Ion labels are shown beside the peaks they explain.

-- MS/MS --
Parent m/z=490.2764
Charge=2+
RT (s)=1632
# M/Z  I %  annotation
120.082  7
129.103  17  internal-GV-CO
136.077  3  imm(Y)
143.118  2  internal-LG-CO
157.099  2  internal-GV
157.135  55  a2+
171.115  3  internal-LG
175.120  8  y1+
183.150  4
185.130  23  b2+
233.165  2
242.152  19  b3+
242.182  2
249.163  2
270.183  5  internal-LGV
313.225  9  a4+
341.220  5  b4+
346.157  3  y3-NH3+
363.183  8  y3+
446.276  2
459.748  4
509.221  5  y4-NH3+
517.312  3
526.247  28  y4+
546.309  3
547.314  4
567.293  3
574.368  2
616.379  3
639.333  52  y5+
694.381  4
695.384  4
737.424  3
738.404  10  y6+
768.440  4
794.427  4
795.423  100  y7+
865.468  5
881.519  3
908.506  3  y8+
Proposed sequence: ALGVLYGMR (0.99)
Modified residues: none
Elemental formula: C44H74N12O11S
Calculated mass: 978.5321 Da
Precursor error: +6.3 ppm
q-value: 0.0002
From protein: Diguanylate cyclase (C3Y92_17660, A0A4P6HNY2)
Protein positions: 294-302
Measured neutral mass: 978.538 Da
Residues the ladder does not order: G7-M8

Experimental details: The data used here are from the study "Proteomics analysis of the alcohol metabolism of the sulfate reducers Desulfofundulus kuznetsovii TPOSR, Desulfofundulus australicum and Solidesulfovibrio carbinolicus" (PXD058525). Sample details: material: cells; genotype: wild type; treatment: electron donor: ethanol; dose: 20 mM; medium: sulfate basal medium with cobalt and vitamin B12; time: mid-exponential phase. The proteins underwent trypsin digestion. Fragmentation by HCD; spectra measured on Orbitrap Exploris 480.